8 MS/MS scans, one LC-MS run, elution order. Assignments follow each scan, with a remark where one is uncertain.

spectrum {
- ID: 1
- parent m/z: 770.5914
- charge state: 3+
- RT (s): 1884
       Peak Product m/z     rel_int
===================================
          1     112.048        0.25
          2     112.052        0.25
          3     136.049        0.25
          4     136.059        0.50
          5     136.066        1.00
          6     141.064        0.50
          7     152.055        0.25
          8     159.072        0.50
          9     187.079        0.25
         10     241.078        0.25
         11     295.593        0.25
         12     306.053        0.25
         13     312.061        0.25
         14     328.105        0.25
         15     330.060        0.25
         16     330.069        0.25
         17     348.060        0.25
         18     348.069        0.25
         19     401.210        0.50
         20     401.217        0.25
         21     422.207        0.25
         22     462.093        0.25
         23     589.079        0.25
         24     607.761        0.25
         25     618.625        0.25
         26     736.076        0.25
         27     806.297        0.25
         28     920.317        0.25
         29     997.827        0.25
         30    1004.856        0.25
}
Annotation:
401.217: y3 +PER
422.207: y8²⁺
997.827: y19²⁺
920.317: y18-H3PO4²⁺
Assignment: GEEGGGDDS[Phospho]DADS[Phospho]DGGGRDPER 60% or something else 40%

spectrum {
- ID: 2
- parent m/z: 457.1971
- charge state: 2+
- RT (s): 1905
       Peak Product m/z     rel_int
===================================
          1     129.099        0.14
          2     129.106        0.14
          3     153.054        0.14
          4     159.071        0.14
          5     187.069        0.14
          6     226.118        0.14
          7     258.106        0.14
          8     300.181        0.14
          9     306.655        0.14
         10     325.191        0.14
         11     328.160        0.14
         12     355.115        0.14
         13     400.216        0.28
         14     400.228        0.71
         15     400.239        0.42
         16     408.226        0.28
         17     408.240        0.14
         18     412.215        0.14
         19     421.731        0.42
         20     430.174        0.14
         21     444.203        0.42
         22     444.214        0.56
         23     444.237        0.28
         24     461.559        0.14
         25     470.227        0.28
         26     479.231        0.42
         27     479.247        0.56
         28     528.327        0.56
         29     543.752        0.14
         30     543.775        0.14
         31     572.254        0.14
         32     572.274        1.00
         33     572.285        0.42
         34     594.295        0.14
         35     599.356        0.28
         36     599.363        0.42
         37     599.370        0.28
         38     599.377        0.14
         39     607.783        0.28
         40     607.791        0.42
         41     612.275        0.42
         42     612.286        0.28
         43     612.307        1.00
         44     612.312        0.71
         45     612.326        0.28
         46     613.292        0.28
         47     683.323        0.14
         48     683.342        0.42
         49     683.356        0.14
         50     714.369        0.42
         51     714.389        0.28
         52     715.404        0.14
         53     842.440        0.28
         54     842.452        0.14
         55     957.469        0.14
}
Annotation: -
Assignment: unidentified
Some peaks fit a peptide that may have been co-isolated: DKEAPAAGEDGADAKPQR (4+, m/z 457.23): y3 400.228, y4 528.327, y5 599.363, y6 714.389, y8 842.452, y9 957.469

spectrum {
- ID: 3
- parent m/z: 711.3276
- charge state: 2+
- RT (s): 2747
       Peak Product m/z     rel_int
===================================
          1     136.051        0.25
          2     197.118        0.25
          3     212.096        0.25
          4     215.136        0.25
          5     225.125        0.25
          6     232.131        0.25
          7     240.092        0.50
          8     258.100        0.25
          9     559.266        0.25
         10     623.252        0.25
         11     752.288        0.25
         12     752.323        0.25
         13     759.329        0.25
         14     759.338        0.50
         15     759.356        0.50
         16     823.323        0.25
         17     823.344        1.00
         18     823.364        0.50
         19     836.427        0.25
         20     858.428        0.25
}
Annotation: -
Assignment: unassigned

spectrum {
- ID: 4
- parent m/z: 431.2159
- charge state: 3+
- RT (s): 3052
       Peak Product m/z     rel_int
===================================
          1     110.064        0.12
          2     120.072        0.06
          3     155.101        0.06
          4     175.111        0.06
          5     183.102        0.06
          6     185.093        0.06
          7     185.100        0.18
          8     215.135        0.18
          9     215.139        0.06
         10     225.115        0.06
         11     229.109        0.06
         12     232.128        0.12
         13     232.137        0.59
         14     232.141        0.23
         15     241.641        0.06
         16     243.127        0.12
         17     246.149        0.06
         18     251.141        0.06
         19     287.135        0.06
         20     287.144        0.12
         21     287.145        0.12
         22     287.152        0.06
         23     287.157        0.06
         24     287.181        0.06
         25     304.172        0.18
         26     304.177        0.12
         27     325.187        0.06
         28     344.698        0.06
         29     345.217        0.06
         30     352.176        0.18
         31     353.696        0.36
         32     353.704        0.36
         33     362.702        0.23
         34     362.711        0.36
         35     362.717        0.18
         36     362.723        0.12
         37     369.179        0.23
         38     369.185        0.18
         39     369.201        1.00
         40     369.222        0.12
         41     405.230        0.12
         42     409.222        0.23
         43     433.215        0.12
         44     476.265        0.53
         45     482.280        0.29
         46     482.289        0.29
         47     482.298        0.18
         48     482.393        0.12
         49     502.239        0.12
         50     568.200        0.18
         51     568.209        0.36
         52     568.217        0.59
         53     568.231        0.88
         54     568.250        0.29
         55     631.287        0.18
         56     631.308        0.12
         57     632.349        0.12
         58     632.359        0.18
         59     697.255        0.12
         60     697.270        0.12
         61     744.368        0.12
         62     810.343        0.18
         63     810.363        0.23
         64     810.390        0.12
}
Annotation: -
Assignment: unassigned

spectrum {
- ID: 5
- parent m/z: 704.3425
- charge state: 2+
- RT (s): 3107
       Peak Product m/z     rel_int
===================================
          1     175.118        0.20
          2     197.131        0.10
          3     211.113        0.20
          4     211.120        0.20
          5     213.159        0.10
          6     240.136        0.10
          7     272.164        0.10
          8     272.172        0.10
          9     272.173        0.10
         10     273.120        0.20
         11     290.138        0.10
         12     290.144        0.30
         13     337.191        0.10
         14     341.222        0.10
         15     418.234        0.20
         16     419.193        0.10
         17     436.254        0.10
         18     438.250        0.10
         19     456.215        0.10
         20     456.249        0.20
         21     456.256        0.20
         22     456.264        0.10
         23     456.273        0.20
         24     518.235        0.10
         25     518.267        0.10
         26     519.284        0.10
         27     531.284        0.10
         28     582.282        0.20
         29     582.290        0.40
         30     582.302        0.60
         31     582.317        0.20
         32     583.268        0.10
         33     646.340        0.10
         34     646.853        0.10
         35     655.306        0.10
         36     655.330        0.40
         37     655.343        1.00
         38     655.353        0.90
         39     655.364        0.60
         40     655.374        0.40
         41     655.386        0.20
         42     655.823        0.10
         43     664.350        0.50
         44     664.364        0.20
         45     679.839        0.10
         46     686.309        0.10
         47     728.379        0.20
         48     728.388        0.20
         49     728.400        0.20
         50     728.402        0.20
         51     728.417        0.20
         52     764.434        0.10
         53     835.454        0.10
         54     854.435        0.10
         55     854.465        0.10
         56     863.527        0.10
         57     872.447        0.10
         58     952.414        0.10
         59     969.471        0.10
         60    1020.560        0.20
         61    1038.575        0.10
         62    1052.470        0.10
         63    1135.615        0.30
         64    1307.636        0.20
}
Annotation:
175.118: y1 +R
290.144: y2 +D
419.193: y3 +E
728.388: y6 +PLV
952.414: y8 +GS[Phospho]
456.256: b4
273.120: y2-NH3
854.435: y8-H3PO4
969.471: y9-H3PO4
211.120: b2-NH3
438.250: b4-H2O
582.302: b6-H3PO4
1020.560: b10-H3PO4
655.343: parent-H3PO4²⁺
Assignment: ARLDGS[Phospho]PLVEDR 90%
Calculated monoisotopic mass: 1406.6555 Da
Precursor mass error: +10.6 ppm
Order not shown by the fragments: A1-D4, G5-S6, P7-V9

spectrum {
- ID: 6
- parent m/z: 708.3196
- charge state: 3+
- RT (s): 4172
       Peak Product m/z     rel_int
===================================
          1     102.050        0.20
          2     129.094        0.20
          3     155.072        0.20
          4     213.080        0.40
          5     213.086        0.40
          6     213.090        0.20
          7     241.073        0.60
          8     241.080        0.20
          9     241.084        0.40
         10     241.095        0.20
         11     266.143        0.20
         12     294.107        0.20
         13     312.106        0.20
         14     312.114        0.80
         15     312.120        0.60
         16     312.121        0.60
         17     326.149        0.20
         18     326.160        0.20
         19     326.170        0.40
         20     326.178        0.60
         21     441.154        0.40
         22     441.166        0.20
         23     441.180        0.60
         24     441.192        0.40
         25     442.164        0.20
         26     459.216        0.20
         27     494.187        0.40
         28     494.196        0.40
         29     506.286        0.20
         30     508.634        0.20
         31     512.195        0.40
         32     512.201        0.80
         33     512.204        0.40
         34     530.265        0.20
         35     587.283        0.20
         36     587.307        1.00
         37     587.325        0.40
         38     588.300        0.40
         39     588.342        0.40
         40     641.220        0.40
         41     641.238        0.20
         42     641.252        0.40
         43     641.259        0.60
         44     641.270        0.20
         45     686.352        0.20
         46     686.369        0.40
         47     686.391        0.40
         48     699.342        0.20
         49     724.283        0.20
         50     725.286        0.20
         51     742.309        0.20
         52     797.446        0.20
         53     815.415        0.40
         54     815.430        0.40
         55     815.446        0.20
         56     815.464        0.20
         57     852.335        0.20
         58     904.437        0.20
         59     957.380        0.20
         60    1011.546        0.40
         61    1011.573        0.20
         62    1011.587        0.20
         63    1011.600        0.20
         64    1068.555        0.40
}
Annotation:
587.307: y5
686.369: y6 +V
815.415: y7 +E
1011.546: y9 +PV
1068.555: y10 +G
241.084: b2-H3PO4
312.120: b3-H3PO4
441.166: b4-H3PO4
512.201: b5-H3PO4
641.238: b6-H3PO4
957.380: b9-H3PO4
326.170: int. PVE
Assignment: [Acetyl]-S[Phospho]EAEAETQSGPVEVPDIDK 99%
Calculated monoisotopic mass: 2121.8991 Da
Precursor mass error: +17.8 ppm
Order not shown by the fragments: S1-S9, P11-V12, P15-K19

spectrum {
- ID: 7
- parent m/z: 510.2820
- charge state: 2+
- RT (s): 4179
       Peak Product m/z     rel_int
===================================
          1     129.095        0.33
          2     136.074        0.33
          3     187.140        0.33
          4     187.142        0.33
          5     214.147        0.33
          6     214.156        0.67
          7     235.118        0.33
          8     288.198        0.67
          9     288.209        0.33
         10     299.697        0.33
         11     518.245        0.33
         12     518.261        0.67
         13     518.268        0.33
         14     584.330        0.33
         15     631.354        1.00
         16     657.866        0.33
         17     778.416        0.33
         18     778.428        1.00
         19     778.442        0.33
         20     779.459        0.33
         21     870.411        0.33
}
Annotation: -
Assignment: unidentified

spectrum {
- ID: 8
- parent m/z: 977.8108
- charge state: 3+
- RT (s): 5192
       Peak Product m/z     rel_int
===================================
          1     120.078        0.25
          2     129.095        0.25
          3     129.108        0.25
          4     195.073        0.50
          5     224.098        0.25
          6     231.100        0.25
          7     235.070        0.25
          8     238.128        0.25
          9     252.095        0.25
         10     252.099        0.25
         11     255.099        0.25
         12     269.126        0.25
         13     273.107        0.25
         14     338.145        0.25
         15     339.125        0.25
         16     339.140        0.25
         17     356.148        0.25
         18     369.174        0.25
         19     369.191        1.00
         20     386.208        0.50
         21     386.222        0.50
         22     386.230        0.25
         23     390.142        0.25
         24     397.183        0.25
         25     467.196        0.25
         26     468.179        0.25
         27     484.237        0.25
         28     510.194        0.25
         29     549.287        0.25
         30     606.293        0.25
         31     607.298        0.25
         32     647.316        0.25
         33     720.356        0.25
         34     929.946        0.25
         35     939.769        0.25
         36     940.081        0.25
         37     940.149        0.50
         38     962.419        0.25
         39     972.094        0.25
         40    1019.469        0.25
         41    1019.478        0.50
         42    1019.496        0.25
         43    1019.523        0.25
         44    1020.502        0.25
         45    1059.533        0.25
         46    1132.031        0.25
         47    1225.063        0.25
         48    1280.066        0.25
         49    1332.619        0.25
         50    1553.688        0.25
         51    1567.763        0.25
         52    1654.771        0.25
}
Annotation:
386.208: y4
549.287: y5 +Y
606.293: y6 +G
720.356: y7 +N
1019.496: y10 +GLE
1059.533: y19²⁺
269.126: b3 +NPG
369.191: y4-NH3
195.073: b2-NH3
252.099: b3-NH3
338.145: b4-H2O
339.125: b4-NH3
467.196: b5-NH3
120.078: F immonium
1020.502: y10+i
Assignment: NPGSQADGSFLGFTEEFKGLENGYPGGR 90%
Calculated monoisotopic mass: 2930.3471 Da
Precursor mass error: +21.6 ppm
Order not shown by the fragments: N1-G3, S4-S9, F10-K18, G19-E21, P25-R28

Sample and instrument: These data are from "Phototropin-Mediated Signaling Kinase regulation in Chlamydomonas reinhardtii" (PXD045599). The sample analysed here came from Chlamydomonas reinhardtii. Phosphoproteomics of Chlamydomonas reinhardtii wild type and phototropin mutant cells to find kinases in the phototropin signaling pathway. Cells were dark acclimated and then exposed to blue light. Protease: trypsin. The mass spectrometer used for acquisition was TripleTOF 5600.